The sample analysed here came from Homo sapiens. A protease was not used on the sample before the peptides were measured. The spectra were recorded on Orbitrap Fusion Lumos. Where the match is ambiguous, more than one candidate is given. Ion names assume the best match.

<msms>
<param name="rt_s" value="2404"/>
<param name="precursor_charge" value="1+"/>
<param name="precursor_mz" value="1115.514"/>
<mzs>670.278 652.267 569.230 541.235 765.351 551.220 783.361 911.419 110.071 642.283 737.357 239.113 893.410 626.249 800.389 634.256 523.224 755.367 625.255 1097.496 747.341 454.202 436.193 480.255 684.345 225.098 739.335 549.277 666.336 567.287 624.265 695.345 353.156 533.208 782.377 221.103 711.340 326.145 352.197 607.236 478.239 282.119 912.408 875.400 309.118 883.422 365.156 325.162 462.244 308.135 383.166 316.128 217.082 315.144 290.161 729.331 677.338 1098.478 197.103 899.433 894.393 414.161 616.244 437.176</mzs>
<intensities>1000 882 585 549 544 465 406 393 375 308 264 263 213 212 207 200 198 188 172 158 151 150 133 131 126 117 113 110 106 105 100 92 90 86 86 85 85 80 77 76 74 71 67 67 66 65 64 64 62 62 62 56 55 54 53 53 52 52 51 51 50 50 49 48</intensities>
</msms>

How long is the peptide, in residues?
Its length is 10 residues.

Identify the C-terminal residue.
That is tryptophan (W).

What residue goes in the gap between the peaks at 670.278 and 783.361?
The peaks are 113.083 apart, matching leucine or isoleucine (L/I) with residue mass 113.084.

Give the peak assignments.
684.345 (y5) | 899.433 (y8 +AGS) | 217.082 (b2 +SE) | 569.230 (b6) | 670.278 (b7 +T) | 783.361 (b8 +L) | 911.419 (b9 +Q) | 315.144 (y2-H2O) | 666.336 (y5-H2O) | 414.161 (b5-H2O) | 551.220 (b6-H2O) | 652.267 (b7-H2O) | 765.351 (b8-H2O) | 893.410 (b9-H2O) | 894.393 (b9-NH3) | 541.235 (a6) | 642.283 (a7) | 755.367 (a8) | 883.422 (a9) | 1097.496 (p-H2O) | 1098.478 (p-NH3) | 197.103 (int. SH-CO) | 221.103 (int. HT-H2O) | 225.098 (int. SH) | 239.113 (int. HT) | 282.119 (int. GSH) | 308.135 (int. SHT-H2O) | 326.145 (int. SHT) | 352.197 (int. HTL) | 353.156 (int. AGSH) | 383.166 (int. GSHT) | 480.255 (int. HTLQ) | 110.071 (H immonium)

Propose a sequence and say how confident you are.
{"SEAGSHTLQW": 0.99}

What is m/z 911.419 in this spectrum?
At m/z 911.419: b9, corresponding to the first 9 residues (SEAGSHTLQ), charge 1+.